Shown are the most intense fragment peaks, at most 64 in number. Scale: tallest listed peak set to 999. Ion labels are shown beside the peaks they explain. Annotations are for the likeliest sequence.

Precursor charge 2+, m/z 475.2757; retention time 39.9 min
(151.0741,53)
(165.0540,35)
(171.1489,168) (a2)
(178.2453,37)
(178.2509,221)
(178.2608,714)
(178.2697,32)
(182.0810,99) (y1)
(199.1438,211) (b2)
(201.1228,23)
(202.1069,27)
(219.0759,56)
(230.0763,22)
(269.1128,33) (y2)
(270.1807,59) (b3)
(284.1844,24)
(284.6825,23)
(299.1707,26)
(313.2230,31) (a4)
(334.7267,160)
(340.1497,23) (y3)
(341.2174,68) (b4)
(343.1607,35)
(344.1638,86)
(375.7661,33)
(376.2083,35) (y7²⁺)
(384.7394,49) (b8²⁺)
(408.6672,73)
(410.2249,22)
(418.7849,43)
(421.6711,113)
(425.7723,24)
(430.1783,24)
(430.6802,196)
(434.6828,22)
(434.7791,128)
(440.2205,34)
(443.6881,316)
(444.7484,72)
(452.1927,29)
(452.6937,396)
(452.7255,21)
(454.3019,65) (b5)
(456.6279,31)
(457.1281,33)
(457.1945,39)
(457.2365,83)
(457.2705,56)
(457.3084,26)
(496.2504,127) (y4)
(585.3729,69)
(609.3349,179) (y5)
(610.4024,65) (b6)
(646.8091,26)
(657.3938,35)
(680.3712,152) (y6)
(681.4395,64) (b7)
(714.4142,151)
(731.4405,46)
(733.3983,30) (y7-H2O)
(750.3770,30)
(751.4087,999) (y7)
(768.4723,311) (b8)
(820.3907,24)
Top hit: VVAALRASY [confident]
Mods: none
Formula: C43H72N12O12
Monoisotopic mass: 948.5393 Da
Precursor error: -2.5 ppm
Matched intensity: 42%
Cleavages seen: 7 of 8
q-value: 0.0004
From protein: UV excision repair protein RAD23 homolog A (RAD23A, P54725)
Protein's organism: Homo sapiens
Order taken from the database: none

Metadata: Biological source: Homo sapiens. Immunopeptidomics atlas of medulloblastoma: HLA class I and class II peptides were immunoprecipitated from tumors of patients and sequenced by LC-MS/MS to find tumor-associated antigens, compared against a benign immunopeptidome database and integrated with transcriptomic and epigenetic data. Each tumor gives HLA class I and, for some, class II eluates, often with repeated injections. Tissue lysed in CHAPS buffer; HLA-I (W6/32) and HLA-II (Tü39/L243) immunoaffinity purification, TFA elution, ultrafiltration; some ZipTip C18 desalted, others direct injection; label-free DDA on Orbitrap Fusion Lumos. Sample conditions: material: brain tumor tissue; clinical group: medulloblastoma; extract: HLA class I immunoprecipitation (W6/32). The samples were not digested with a protease. Acquisition details: instrument Orbitrap Fusion Lumos, fragmentation CID.